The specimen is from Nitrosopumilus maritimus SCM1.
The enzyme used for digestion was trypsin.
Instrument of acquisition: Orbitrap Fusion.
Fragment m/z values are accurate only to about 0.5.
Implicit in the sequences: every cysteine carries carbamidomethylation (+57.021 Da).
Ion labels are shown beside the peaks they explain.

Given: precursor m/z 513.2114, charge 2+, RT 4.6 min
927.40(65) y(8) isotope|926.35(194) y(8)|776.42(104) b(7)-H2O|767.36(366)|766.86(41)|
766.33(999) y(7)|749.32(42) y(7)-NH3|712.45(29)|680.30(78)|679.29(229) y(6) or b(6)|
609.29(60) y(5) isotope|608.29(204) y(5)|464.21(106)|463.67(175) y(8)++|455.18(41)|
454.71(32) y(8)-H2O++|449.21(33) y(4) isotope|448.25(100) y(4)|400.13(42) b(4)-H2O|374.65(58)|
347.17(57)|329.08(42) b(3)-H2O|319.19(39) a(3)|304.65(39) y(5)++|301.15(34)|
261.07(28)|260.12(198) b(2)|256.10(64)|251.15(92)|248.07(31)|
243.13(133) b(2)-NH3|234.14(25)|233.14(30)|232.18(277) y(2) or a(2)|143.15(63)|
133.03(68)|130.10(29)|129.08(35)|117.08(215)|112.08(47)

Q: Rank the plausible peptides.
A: VCSACTDGR
Confidence: 99%

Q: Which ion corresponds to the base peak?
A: m/z 766.33 is y(7): the last 7 residues (SACTDGR), charge 1+.